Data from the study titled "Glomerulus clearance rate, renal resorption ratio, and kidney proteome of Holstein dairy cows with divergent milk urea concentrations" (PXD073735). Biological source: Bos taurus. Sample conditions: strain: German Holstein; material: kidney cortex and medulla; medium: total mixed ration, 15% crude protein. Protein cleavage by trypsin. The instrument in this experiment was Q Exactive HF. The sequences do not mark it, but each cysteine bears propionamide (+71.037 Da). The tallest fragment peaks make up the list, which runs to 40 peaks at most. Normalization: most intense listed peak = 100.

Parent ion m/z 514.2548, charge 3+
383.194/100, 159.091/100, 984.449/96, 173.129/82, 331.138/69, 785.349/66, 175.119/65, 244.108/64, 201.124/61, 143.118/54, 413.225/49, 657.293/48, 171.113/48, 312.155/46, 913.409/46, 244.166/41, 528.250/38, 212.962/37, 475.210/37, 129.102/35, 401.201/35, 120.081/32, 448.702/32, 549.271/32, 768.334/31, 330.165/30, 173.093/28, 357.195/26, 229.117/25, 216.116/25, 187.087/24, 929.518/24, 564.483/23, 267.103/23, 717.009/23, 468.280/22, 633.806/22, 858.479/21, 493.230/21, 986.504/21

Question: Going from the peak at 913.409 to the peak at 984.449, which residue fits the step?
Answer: Delta = 71.040; match: alanine (A) (residue mass 71.037).

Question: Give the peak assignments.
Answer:
ion	m/z
y1 +R	175.119
y3 +TH	413.225
y4 +D	528.250
y5 +E	657.293
y6 +Q	785.349
y7 +Q	913.409
y8 +A	984.449
y9^2+ +L	549.271
b2 +LS	201.124
y6-NH3	768.334
y7-NH3^2+	448.702
y10-NH3^2+	633.806
a2	173.129
internal GW	244.108
internal SGW	331.138
imm W	159.091

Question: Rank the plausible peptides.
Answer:
- LSGWLAQQEDTHR, confident, 99%

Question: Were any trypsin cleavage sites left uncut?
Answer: Missed sites: 0.

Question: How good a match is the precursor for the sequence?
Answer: Against the calculated m/z of 514.2549, the error is -0.3 ppm.

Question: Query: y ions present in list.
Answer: y1, y3, y4, y5, y6, y7, y8 and y9.

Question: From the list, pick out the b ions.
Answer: b2.